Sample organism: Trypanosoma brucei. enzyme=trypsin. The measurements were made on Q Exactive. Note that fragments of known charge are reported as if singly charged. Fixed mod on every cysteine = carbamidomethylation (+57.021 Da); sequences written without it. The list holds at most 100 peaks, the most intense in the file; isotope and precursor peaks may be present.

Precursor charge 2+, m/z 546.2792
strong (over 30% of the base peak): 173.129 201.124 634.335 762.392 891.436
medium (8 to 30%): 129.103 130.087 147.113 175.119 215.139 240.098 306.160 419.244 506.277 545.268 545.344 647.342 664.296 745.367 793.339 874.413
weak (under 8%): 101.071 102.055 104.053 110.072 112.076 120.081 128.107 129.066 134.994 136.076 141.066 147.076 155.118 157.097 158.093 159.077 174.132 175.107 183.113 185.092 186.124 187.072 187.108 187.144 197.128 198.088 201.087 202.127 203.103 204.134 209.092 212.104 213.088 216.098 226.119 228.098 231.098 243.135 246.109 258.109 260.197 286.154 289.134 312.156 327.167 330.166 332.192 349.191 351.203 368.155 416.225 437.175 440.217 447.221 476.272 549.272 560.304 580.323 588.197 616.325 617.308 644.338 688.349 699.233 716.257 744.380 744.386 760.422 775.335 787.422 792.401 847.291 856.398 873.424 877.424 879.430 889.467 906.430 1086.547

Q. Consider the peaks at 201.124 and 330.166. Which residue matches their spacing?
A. Difference 129.042, in line with glutamate (E) (residue mass 129.043).

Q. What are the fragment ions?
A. 175.119 -> y1 +R, 306.160 -> y2 +M, 419.244 -> y3 +L, 506.277 -> y4 +S, 634.335 -> y5 +Q, 762.392 -> y6 +Q, 891.436 -> y7 +E, 201.124 -> b2 +SL, 330.166 -> b3 +E, 158.093 -> y1-NH3, 289.134 -> y2-NH3, 616.325 -> y5-H2O, 617.308 -> y5-NH3, 744.380 -> y6-H2O, 745.367 -> y6-NH3, 873.424 -> y7-H2O, 874.413 -> y7-NH3, 183.113 -> b2-H2O, 312.156 -> b3-H2O, 440.217 -> b4-H2O, 173.129 -> a2, 198.088 -> int QS-H2O, 215.139 -> int LE-CO, 216.098 -> int QS, 240.098 -> int EQ-H2O, 243.135 -> int LE, 258.109 -> int EQ, 101.071 -> immonium Q, 102.055 -> immonium E, 104.053 -> immonium M, 174.132 -> a2 isotope, 202.127 -> b2 isotope

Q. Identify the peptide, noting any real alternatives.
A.
- SLEQQSLMR: confident, 99%

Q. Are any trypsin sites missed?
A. Count: 0.